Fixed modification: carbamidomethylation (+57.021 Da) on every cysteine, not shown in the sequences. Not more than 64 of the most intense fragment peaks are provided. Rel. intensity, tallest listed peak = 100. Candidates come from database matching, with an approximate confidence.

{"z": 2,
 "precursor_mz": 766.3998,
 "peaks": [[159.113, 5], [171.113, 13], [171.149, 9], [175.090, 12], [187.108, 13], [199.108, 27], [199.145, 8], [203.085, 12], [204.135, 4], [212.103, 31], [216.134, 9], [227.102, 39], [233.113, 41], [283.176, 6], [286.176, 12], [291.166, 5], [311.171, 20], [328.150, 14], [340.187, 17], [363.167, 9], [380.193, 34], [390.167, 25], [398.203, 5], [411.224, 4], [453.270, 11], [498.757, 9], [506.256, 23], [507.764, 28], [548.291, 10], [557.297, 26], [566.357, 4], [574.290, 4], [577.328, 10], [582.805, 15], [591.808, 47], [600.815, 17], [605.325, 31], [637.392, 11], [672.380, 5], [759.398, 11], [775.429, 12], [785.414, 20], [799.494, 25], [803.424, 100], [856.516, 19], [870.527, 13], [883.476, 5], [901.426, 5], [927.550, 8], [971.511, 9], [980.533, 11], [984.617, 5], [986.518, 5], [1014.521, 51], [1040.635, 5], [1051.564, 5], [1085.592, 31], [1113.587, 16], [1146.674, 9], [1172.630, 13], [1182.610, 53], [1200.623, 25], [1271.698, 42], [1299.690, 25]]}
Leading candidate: MAFRVPTPNVSVVD [almost certain]
Chemical formula: C68H110N18O20S | Mass error: -0.9 ppm | Bond coverage: 8 of 13 | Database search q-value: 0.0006 | Measured neutral mass: 1530.785 Da | Residues whose order the peaks leave open: M1-A2, F3-R4, P6-T7, P8-N9, V13-D14
Annotation: 233.113 = y(2); 203.085 = b(2); 506.256 = b(4); 605.325 = b(5); 803.424 = b(7); 1014.521 = b(9); 507.764 = b(9)^2+; 1113.587 = b(10); 557.297 = b(10)^2+; 1200.623 = b(11); 600.815 = b(11)^2+; 1299.690 = b(12); 785.414 = b(7)-18; 498.757 = b(9)-18^2+; 548.291 = b(10)-18^2+; 1182.610 = b(11)-18; 591.808 = b(11)-18^2+; 175.090 = a(2); 577.328 = a(5); 775.429 = a(7); 1085.592 = a(10); 1172.630 = a(11); 1271.698 = a(12); 159.113 = internal-VS-28; 171.113 = internal-PT-28; 171.149 = internal-VV-28; 187.108 = internal-VS; 199.108 = internal-PT; 199.145 = internal-VV; 212.103 = internal-PN; 286.176 = internal-VSV; 311.171 = internal-PNV; 398.203 = internal-PNVS

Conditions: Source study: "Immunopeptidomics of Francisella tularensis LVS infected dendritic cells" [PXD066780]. Note that the peptides were measured with no protease digestion. The mass spectrometer was Q Exactive.